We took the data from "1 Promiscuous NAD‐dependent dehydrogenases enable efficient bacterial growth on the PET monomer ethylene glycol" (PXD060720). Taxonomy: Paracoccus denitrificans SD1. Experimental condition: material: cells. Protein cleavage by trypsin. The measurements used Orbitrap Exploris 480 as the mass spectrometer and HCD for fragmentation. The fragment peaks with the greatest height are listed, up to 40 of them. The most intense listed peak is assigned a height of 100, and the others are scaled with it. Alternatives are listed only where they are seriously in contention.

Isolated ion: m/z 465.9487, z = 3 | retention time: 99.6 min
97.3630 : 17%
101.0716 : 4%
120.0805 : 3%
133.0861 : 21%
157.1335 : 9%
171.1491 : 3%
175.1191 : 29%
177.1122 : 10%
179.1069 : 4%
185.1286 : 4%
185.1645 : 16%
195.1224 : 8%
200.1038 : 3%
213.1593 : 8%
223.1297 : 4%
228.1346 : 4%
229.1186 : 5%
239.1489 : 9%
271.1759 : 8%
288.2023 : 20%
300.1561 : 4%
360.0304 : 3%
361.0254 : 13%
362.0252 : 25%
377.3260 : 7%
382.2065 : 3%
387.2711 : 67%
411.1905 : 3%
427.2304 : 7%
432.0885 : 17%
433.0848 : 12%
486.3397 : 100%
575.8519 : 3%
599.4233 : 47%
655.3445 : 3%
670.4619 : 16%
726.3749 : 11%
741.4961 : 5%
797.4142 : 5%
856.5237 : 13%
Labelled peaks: 101.0716 imm Q | 157.1335 int. AL-CO | 175.1191 y1 | 185.1286 int. AL | 185.1645 int. LV-CO | 200.1038 int. QA | 213.1593 int. LV | 228.1346 b3 | 229.1186 int. LD | 271.1759 y2-NH3 | 288.2023 y2 | 300.1561 int. ALD | 387.2711 y3 | 427.2304 b5 | 486.3397 y4 | 575.8519 y11-H2O^2+ | 599.4233 y5 | 655.3445 b7 | 670.4619 y6 | 726.3749 b8 | 741.4961 y7 | 797.4142 b9 | 856.5237 y8
Proposed sequence: GGIQALDAALVVLR
Estimated probability: 99%
Precursor error: -0.2 ppm | Matched intensity: 71% | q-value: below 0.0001 | Protein: Regulatory protein, IclR (Pden_0169, A1AYE1) | Species: Paracoccus denitrificans | Precursor neutral mass: 1394.824 Da | Residues whose order the peaks leave open: G1-I3, Q4-A5